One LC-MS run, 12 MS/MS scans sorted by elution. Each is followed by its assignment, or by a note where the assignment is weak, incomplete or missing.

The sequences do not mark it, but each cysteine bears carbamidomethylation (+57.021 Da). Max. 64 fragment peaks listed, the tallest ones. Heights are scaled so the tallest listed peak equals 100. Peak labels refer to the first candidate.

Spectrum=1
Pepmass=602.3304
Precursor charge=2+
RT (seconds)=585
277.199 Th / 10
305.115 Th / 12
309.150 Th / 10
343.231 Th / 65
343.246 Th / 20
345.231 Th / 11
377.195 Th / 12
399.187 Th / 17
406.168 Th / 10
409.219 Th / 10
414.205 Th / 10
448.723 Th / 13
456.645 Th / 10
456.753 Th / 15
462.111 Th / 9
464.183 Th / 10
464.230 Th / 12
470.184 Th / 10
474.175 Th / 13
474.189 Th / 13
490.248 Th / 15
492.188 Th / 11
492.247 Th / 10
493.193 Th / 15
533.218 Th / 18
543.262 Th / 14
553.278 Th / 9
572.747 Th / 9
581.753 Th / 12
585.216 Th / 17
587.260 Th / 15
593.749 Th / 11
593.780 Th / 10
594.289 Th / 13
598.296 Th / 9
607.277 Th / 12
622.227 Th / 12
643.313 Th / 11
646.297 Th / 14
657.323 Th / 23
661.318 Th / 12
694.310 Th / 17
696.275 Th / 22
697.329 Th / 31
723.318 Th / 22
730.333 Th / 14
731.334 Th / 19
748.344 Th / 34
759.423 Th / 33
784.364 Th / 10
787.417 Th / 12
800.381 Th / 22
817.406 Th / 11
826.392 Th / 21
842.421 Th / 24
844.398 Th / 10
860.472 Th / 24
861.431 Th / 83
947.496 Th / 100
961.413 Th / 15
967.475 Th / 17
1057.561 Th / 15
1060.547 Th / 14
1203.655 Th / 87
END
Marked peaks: 343.231 (y3); 759.423 (y7); 860.472 (y8); 947.496 (y9); 661.318 (b6); 748.344 (b7); 861.431 (b8); 1057.561 (b10); 643.313 (b6-H2O); 730.333 (b7-H2O); 731.334 (b7-NH3); 844.398 (b8-NH3); 1203.655 (prec)
Candidate: KQSTTDSIPVK (prob. 0.99)

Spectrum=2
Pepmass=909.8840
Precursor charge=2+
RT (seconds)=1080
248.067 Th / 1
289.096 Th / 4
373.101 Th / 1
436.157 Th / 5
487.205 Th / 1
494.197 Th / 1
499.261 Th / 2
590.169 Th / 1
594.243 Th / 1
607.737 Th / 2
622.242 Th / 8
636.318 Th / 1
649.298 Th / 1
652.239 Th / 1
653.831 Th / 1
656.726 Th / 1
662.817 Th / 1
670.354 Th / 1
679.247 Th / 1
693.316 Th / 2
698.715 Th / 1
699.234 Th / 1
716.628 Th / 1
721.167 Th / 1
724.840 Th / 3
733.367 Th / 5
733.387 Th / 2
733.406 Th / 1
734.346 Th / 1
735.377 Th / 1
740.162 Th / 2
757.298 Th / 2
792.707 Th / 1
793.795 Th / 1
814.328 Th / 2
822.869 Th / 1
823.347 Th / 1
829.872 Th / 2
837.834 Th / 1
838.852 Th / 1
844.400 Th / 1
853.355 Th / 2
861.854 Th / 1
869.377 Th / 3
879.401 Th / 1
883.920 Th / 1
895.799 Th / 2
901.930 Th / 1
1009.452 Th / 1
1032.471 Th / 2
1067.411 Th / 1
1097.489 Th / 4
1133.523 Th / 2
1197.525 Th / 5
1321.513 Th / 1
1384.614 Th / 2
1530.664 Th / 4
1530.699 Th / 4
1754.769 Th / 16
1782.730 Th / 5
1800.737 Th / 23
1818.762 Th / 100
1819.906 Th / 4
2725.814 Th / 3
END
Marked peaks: 499.261 (y4); 636.318 (y5); 733.367 (y6); 1009.452 (y8); 1197.525 (y10); 1530.664 (y12); 829.872 (y13++); 289.096 (b2); 436.157 (b3); 622.242 (b4); 844.400 (y7-H2O); 1133.523 (y10-CH4SO); 652.239 (b10-NH3++); 594.243 (a4); 1818.762 (prec)
Candidate: CQFWTSM[Oxidation]EPHQHSK (prob. 0.90)

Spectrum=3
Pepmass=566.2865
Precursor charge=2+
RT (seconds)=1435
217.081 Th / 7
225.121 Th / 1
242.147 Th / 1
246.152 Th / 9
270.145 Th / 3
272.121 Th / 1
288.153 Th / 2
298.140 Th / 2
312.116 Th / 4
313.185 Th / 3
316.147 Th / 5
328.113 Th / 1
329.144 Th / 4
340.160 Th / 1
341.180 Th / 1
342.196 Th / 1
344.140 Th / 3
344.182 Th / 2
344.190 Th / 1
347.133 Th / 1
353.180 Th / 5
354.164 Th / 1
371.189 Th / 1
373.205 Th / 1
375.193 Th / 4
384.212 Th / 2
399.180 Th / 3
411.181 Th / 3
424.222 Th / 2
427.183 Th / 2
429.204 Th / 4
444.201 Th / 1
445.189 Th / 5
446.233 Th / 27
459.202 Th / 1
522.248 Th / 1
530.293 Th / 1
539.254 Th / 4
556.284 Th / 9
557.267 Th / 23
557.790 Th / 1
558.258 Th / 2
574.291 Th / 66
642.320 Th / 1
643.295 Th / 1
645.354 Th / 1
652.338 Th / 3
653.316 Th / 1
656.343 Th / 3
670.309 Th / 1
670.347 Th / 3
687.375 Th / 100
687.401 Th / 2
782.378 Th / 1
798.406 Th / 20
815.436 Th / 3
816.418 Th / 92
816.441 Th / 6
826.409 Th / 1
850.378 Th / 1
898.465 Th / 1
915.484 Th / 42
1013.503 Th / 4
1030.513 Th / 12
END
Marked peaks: 246.152 (y2); 375.193 (y3); 446.233 (y4); 574.291 (y5); 687.375 (y6); 344.190 (y6++); 816.418 (y7); 915.484 (y8); 217.081 (b2); 316.147 (b3); 445.189 (b4); 429.204 (y4-NH3); 556.284 (y5-H2O); 557.267 (y5-NH3); 670.347 (y6-NH3); 798.406 (y7-H2O); 898.465 (y8-NH3); 298.140 (b3-H2O); 427.183 (b4-H2O); 288.153 (a3); 242.147 (internal LQ); 272.121 (internal AEA); 313.185 (internal LQA); 329.144 (internal QAE); 353.180 (internal ELQ-H2O); 371.189 (internal ELQ)
Candidate: SEVELQAEAR (prob. 0.70) or SEEVLQAEAR (prob. 0.05) or something unlisted (prob. 0.25)
The peaks leave doubt about the order of one residue pair.

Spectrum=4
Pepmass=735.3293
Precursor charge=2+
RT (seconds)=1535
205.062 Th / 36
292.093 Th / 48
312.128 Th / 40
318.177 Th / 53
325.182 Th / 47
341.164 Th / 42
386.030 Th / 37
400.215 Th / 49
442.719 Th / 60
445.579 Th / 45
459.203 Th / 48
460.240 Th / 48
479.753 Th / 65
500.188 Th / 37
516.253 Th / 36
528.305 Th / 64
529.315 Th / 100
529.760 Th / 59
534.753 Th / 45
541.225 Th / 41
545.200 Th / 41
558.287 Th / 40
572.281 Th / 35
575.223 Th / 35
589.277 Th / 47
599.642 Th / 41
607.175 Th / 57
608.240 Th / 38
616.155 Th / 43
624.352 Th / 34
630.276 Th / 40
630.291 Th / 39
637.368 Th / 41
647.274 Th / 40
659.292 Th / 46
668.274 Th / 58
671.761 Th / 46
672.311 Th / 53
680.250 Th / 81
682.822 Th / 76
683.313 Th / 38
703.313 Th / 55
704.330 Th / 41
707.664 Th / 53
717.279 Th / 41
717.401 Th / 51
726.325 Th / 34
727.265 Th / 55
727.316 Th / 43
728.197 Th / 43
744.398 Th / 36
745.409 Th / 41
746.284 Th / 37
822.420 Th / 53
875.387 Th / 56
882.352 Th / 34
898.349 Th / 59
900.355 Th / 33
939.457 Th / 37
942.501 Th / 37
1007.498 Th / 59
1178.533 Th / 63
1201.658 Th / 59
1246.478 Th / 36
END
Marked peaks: 318.177 (y3); 528.305 (y5); 205.062 (b2); 727.265 (b6); 589.277 (y10-NH3++); 726.325 (prec-H2O++)
Candidate: M[Oxidation]GAQCYTNPINGK (prob. 0.90)

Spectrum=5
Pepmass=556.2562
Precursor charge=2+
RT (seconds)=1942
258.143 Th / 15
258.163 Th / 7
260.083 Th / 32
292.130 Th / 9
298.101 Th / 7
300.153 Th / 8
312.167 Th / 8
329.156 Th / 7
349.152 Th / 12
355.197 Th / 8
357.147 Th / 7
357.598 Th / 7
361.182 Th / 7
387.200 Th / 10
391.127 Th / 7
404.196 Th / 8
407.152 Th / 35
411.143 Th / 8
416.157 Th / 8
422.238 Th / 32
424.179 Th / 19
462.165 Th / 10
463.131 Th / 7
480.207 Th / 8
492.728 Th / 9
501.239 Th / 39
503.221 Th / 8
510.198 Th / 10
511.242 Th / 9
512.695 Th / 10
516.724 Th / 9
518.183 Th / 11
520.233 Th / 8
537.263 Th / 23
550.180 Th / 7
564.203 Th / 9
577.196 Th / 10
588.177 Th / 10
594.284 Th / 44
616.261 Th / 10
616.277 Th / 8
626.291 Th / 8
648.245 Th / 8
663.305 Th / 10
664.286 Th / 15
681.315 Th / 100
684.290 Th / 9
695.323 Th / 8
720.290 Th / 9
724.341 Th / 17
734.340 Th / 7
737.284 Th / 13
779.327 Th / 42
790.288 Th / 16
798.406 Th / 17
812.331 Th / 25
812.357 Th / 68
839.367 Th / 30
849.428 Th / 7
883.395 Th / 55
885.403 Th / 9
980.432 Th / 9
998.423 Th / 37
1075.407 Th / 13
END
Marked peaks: 422.238 (y3); 537.263 (y4); 594.284 (y5); 681.315 (y6); 812.357 (y7); 883.395 (y8); 998.423 (y9); 300.153 (b3); 258.143 (y2-NH3); 520.233 (y4-NH3); 663.305 (y6-H2O); 664.286 (y6-NH3); 391.127 (internal MSGD); 407.152 (internal SGDF)
Candidate: LDAMSGDFQK (prob. 0.99)

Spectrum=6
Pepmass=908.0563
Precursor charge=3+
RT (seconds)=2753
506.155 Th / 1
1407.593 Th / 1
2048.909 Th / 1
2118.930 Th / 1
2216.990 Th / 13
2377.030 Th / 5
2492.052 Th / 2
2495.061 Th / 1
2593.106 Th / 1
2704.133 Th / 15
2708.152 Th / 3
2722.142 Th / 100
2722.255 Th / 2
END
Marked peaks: 2048.909 (y17); 2216.990 (y19); 2377.030 (y20); 2492.052 (y21); 2593.106 (y22); 506.155 (b4); 2722.142 (prec)
Candidate: ETDCPAGGDKVWHECDYLQQADK (prob. 0.60) or something unlisted (prob. 0.40)

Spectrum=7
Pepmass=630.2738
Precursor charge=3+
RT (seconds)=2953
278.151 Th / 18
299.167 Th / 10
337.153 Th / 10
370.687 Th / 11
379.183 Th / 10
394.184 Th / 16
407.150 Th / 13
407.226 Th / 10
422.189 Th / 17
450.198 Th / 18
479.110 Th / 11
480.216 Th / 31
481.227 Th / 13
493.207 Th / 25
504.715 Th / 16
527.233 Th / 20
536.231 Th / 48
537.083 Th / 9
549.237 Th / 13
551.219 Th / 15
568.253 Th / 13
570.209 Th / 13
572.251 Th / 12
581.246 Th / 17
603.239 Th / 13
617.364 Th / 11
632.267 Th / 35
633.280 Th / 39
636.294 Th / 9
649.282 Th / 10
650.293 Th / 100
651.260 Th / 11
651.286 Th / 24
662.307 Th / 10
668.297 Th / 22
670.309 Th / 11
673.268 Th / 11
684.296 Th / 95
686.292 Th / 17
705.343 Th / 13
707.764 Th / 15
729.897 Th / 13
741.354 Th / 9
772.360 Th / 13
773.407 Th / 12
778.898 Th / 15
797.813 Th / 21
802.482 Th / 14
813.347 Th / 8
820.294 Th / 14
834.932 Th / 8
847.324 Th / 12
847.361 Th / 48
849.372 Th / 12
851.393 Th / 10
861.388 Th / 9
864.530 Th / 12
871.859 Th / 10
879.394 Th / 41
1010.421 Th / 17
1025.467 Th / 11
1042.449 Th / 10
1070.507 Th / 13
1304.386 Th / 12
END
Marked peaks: 278.151 (y2); 450.198 (y4); 684.296 (y6); 847.361 (y7); 1010.421 (y8); 480.216 (b4); 668.297 (b6); 879.394 (b8); 1042.449 (b9); 871.859 (b15++); 549.237 (b5-H2O); 651.260 (b6-NH3); 861.388 (b8-H2O); 797.813 (b14-NH3++); 851.393 (a8); 407.150 (internal FSGD)
Candidate: DQHVSTPNYYFSGDMK (prob. 0.99)

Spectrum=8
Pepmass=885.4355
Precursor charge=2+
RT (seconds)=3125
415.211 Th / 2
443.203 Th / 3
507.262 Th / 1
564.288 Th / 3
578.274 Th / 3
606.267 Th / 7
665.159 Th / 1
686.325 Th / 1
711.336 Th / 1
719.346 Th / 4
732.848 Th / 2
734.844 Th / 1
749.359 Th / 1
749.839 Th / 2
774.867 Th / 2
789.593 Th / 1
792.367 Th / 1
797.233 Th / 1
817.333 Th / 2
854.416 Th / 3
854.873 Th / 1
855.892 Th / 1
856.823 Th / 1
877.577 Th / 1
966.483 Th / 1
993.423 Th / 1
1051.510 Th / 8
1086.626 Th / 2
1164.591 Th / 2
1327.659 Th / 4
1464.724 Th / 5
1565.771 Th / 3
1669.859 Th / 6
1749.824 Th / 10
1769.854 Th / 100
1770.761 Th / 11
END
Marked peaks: 507.262 (y4); 564.288 (y5); 1051.510 (y10); 1164.591 (y11); 1327.659 (y12); 1464.724 (y13); 1565.771 (y14); 443.203 (b4); 606.267 (b5); 719.346 (b6); 774.867 (y14-NH3++); 415.211 (a4); 578.274 (a5); 1769.854 (prec)
Candidate: FGTHYISEGTLGGQFR (prob. 0.90)

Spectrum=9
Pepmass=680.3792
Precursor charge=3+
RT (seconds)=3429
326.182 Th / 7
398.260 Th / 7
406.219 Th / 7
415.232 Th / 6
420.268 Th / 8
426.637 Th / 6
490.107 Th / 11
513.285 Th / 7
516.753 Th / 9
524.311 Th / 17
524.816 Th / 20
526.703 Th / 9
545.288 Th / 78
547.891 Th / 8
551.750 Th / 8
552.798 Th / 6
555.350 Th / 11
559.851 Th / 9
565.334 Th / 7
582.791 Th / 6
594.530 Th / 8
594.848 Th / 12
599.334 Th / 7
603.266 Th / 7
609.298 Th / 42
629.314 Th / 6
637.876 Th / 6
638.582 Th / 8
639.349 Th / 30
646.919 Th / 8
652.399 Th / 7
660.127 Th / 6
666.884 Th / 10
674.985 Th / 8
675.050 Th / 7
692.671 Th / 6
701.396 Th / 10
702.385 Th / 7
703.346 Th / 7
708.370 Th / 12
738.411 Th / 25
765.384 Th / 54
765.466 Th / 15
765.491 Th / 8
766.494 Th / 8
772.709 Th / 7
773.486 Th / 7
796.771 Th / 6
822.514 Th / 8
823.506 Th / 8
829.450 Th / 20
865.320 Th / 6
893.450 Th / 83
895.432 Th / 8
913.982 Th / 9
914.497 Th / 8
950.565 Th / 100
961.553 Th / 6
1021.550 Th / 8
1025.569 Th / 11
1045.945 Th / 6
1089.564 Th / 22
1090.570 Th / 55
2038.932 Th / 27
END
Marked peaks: 609.298 (y5); 708.370 (y6); 765.384 (y7); 893.450 (y8); 1089.564 (y10); 545.288 (y10++); 913.982 (y17++); 555.350 (b5); 652.399 (b6); 765.491 (b7); 822.514 (b8); 950.565 (b9); 524.311 (b10++); 637.876 (b12++); 701.396 (y7-CH4SO); 829.450 (y8-CH4SO); 1025.569 (y10-CH4SO); 513.285 (y10-CH4SO++); 629.314 (y12-NH3++); 565.334 (b11-NH3++); 524.816 (b10++ isotope); 766.494 (b7 isotope)
Candidate: VLVKDPLGQPVQGVSVM[Oxidation]TR (prob. 0.99)

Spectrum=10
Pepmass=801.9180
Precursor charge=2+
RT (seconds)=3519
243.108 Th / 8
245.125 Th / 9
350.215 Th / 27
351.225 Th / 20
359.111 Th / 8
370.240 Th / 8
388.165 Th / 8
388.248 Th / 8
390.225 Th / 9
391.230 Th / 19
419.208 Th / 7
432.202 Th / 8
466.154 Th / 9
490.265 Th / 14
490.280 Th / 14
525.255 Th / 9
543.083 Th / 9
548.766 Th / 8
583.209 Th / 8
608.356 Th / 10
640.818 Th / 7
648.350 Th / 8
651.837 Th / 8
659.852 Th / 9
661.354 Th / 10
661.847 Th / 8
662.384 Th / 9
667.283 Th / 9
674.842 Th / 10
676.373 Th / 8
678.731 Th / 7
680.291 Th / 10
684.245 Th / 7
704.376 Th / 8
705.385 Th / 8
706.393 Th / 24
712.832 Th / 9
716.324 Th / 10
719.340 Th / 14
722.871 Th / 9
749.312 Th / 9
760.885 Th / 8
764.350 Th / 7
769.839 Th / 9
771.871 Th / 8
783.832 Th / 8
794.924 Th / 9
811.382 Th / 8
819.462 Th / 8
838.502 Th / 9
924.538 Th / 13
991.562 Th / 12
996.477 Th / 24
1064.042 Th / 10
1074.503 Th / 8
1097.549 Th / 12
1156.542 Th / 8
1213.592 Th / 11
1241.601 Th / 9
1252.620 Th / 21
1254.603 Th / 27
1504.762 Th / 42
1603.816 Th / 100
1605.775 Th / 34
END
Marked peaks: 391.230 (y3); 996.477 (y8); 350.215 (b3); 674.842 (y12-H2O++); 490.280 (b5-H2O); 704.376 (b7-NH3)
Candidate: VHLSAVNENTFLMK (prob. 0.60) or something unlisted (prob. 0.40)

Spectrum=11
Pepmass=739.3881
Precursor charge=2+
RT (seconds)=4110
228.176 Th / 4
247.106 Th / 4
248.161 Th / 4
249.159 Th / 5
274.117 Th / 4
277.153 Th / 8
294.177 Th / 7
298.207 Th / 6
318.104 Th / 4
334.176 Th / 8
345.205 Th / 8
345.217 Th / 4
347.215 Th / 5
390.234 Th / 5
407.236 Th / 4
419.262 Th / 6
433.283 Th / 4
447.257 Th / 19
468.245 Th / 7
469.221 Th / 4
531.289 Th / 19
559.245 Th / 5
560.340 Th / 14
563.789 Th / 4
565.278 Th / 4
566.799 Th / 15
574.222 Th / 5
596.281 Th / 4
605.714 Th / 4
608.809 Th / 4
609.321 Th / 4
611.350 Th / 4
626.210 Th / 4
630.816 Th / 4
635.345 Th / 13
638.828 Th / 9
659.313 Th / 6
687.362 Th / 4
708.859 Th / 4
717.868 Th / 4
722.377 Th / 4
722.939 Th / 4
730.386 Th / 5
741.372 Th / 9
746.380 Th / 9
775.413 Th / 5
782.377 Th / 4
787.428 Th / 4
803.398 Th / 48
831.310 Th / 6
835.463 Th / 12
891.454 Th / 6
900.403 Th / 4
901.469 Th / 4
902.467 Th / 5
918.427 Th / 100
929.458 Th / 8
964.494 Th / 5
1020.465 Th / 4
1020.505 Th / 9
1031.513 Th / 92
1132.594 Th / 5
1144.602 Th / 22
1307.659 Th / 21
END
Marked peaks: 248.161 (y2); 345.217 (y3); 531.289 (y4); 746.380 (y6); 803.398 (y7); 918.427 (y8); 1031.513 (y9); 1144.602 (y10); 1307.659 (y11); 334.176 (b3); 447.257 (b4); 560.340 (b5); 563.789 (y10-H2O++); 929.458 (b9-H2O); 419.262 (a4); 730.386 (prec-H2O++); 249.159 (internal YL-CO); 277.153 (internal YL); 390.234 (internal YLL)
Candidate: AVYLLDGSQWPTK (prob. 0.99)

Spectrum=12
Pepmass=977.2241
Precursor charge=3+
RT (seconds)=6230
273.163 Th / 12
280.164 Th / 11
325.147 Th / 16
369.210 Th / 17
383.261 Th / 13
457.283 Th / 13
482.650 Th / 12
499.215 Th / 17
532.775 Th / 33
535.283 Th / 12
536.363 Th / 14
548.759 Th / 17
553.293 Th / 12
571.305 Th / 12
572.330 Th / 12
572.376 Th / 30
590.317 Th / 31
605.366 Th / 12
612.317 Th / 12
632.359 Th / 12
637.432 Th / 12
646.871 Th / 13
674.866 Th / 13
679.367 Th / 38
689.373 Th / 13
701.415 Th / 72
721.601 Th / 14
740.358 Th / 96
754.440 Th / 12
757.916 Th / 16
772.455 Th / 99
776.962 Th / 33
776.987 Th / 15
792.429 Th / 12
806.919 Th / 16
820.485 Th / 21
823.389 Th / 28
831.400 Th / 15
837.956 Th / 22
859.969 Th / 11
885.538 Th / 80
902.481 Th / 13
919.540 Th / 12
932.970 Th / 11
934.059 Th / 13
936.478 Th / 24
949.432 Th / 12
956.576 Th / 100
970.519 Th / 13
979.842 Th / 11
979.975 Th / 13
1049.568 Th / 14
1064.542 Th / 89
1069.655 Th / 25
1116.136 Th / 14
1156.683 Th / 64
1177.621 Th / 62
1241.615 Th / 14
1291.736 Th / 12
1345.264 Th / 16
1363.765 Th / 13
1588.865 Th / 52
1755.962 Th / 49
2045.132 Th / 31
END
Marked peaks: 572.376 (y6); 701.415 (y7); 772.455 (y8); 885.538 (y9); 956.576 (y10); 1069.655 (y11); 1156.683 (y12); 776.962 (y16++); 820.485 (y17++); 740.358 (b7); 1064.542 (b10); 1177.621 (b11); 2045.132 (b20); 754.440 (y8-H2O); 1755.962 (b17-H2O); 499.215 (internal PGSEQ)
Candidate: LQPGSEQPNIIISPLSVSLALAELALGAK (prob. 0.90)

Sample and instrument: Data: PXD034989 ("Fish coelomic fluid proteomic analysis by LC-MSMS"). The enzyme used for digestion was trypsin. MS used: timsTOF Pro.